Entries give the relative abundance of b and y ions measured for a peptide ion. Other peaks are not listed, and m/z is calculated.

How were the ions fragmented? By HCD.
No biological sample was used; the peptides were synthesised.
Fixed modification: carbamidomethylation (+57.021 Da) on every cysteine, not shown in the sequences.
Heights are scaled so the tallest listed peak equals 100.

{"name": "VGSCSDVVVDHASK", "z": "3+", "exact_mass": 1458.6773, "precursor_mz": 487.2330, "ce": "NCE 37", "mz": [147.113,157.097,221.624,234.145,244.129,279.138,305.182,328.672,378.206,404.160,427.740,442.241,485.254,491.192,528.770,557.268,606.219,608.785,656.336,680.812,705.287,755.405,804.356,854.473,969.500,1056.532,1216.563], "intensity": [18,37,6,21,7,4,35,7,7,6,3,86,1,2,3,72,34,3,100,2,10,80,2,22,20,27,3], "ion": ["y1","b2","y4++","y2","b3","y5++","y3","y6++","y7++","b4","y8++","y4","y9++","b5","y10++","y5","b6","y11++","y6","y13++","b7","y7","b8","y8","y9","y10","y11"]}

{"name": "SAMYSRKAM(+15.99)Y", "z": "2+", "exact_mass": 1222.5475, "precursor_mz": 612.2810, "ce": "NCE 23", "mz": [159.076,290.117,329.117,467.726,521.744,533.246,568.765,696.313,771.382,824.408,895.445,934.445,1065.486], "intensity": [15,28,20,21,100,93,24,11,39,29,28,54,28], "ion": ["b2","b3","y2","y7++","b9++","y8++","y9++","b6","y6","b7","b8","y7","y8"]}

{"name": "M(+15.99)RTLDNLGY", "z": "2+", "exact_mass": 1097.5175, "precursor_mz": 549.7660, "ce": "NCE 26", "mz": [182.081,239.103,304.144,317.155,352.187,374.176,405.191,430.718,459.229,466.230,518.276,581.257,633.302,747.345,795.388,860.429,917.451,951.489], "intensity": [68,100,2,1,8,25,2,24,17,1,7,1,14,83,1,79,49,1], "ion": ["y1","y2","b2","b5++","y3","b6++","b3","b7++","b8++","y4","b4","y5","b5","b6","y7","b7","b8","y8"]}